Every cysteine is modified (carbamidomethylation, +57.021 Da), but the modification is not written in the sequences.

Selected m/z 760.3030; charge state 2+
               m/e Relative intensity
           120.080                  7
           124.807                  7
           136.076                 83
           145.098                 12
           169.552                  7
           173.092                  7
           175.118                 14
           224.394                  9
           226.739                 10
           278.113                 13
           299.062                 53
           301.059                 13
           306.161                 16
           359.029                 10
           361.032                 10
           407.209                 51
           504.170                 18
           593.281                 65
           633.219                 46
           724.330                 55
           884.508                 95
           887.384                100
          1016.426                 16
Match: (pyro)-QDYNEYMWTMR
Match confidence: 99%
Mods: cyclisation to pyroglutamate on the N-terminus
Calculated mass: 1518.5908 Da
Mass error: +0.4 ppm
Bond coverage: 7 of 10
Precursor neutral mass: 1518.591 Da
Peak labels: 136.076 Imm-Y | 175.118 y1+ | 278.113 int YN | 306.161 y2+ | 407.209 y3+ | 504.170 b4+ | 593.281 y4+ | 633.219 b5+ | 724.330 y5+ | 887.384 y6+ | 1016.426 y7+

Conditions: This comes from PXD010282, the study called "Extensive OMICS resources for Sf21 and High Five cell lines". The study covers Spodoptera frugiperda and Trichoplusia ni. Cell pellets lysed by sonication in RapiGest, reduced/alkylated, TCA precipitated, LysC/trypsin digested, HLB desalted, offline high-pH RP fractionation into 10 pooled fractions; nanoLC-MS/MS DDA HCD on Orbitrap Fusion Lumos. Recorded for this sample: strain: High Five; material: cells; extract: tryptic peptides, high pH reversed-phase prefractionated; method: MaxQuant Andromeda peak list, HCD FTMS. The peptides result from digestion with trypsin. Fragment peaks have been charge-reduced to 1+ wherever their charge could be determined.